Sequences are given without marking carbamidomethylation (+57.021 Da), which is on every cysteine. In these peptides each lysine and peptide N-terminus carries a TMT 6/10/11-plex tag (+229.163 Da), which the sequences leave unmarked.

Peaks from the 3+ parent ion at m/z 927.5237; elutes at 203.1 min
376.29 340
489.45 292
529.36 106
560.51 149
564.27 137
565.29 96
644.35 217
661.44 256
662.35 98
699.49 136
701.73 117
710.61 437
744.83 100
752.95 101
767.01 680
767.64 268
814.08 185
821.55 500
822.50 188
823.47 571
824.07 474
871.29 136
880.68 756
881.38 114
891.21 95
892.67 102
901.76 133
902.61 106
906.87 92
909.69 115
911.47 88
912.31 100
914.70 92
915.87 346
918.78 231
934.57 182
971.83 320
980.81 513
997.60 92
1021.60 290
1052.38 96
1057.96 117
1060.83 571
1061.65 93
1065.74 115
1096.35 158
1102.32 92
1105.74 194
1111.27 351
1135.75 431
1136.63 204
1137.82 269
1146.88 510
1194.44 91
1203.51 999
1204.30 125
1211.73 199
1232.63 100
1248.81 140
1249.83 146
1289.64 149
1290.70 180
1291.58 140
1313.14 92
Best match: KAGGTGEMTQLLNSLCTAIK (0.99)
Modifications: only the fixed ones
Monoisotopic mass: 2779.5545 Da
Explained intensity: 61%
Source protein: Fructose-1,6-bisphosphatase 1 (Fbp1, P19112)
Precursor neutral mass: 2779.549 Da
Identified fragments:
376.29 y1
489.45 y2
560.51 y3
661.44 y4
662.35 y4 M+1
710.61 b10 2+
767.01 b11 2+
821.55 y5
822.50 y5 M+1
823.47 b12 2+
880.68 b13 2+
934.57 y6
971.83 b15-H2O 2+
980.81 b15 2+
1021.60 y7
1060.83 b16 2+
1102.32 b17-H2O 2+
1111.27 b17 2+
1135.75 y8
1136.63 y8 M+1
1137.82 b18-H2O 2+
1146.88 b18 2+
1203.51 b19 2+
1248.81 y9

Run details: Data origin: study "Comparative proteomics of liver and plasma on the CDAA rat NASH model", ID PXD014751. This one is from Rattus norvegicus. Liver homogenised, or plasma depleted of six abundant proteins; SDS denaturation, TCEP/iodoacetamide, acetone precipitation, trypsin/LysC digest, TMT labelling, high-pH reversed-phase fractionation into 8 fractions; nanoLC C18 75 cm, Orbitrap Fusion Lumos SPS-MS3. The sample: strain: Han Wistar (RjHan:WI); time: 12 weeks on diet; diet: CDAA and CSAA animals mixed in one TMT plex. The protease used was trypsin. The measurements used Orbitrap Fusion Lumos as the mass spectrometer and CID for fragmentation. Fragment masses are of low resolution, good to about 0.5 m/z.